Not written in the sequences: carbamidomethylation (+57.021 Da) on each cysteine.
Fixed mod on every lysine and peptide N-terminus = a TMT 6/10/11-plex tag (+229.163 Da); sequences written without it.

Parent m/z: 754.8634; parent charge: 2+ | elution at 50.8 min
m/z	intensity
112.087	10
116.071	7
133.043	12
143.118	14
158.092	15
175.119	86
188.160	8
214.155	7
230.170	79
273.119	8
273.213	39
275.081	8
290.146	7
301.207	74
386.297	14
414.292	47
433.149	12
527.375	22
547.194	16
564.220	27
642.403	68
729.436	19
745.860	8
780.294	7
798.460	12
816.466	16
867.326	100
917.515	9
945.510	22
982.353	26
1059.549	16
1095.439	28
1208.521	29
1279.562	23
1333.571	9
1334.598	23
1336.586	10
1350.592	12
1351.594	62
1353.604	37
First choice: ALLDSSENCDR (confident, 99%)
Mods: only the fixed ones; Calculated mass: 1507.7140 Da; Bonds covered: 10 of 10; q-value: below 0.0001; Organism: Homo sapiens; Precursor neutral mass: 1507.712 Da
Ions assigned: y7 (867.326); y1 (175.119); intact tag (230.170); b1 (301.207); b4 (642.403); b2 (414.292); a1 (273.213); y10 (1208.521); y9 (1095.439); y4 (564.220); y8 (982.353); b10 (1334.598); b3 (527.375); b7 (945.510); b5 (729.436); b6 (816.466); y4-NH3 (547.194); b8 (1059.549); y1-NH3 (158.092); a2 (386.297); y3-NH3 (433.149); immonium C(cam) (133.043); b6-H2O (798.460); immonium R-NH3 (112.087); a7 (917.515); parent-H2O²⁺ (745.860); internal-NC (275.081); y2-NH3 (273.119); y2 (290.146); y6 (780.294)

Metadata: The material is from Homo sapiens. Digestion was done with trypsin. Fragmentation type: HCD.